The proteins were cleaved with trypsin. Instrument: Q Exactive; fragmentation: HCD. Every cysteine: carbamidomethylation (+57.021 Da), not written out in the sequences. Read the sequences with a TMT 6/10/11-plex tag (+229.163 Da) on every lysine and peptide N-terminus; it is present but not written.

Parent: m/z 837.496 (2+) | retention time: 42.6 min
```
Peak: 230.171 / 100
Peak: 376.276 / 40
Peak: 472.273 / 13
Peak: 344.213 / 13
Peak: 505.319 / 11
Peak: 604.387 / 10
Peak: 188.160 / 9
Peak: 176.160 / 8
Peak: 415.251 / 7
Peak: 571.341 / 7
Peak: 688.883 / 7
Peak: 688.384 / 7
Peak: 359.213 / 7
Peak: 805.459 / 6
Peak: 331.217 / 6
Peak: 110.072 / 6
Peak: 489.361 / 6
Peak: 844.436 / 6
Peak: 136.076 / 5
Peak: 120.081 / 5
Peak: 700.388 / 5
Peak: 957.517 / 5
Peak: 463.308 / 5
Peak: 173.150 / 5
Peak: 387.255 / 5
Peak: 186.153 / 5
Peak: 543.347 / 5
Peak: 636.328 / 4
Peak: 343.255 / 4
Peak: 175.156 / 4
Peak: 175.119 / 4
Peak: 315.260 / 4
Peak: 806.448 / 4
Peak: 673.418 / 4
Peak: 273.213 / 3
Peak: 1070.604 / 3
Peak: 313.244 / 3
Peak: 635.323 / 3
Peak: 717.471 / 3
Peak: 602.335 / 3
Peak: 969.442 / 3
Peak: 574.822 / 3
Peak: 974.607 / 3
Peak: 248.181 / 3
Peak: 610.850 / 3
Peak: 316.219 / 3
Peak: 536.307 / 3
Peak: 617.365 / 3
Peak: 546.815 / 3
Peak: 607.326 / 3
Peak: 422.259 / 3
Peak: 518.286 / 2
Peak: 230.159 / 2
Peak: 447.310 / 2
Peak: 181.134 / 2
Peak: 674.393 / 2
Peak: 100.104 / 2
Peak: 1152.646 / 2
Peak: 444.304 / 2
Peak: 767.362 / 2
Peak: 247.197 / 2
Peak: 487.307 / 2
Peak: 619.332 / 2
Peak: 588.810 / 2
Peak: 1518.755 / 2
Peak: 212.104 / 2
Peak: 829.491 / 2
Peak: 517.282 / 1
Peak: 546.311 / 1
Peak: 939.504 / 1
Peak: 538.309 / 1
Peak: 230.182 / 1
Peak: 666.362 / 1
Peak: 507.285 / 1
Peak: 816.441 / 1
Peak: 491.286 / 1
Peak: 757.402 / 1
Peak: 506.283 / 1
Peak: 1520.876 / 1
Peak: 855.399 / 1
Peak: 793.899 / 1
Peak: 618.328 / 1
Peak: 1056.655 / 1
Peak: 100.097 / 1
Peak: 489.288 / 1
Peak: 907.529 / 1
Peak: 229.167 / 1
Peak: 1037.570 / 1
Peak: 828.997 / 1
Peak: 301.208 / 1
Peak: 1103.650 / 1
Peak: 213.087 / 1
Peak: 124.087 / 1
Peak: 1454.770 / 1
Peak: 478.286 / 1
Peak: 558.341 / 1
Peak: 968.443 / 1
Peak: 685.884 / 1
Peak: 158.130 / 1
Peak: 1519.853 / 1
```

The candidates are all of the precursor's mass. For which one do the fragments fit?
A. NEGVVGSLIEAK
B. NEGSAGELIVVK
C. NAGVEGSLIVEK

Choice C, NAGVEGSLIVEK. How many b and y ions match? 3 for A, 2 for B and 15 for C.

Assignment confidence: very high
Matched peaks: 230.171 is whole tag, 376.276 is y1, 472.273 is b3, 344.213 is b1, 505.319 is y2, 604.387 is y3, 415.251 is b2, 571.341 is b4, 844.436 is b7, 700.388 is b5, 957.517 is b8, 387.255 is a2, 543.347 is a4, 1070.604 is b9, 717.471 is y4, 974.607 is y7, 316.219 is a1, 1152.646 is b10-NH3, 487.307 is y2-H2O, 939.504 is b8-H2O, 816.441 is a7, 757.402 is b6, 1103.650 is y8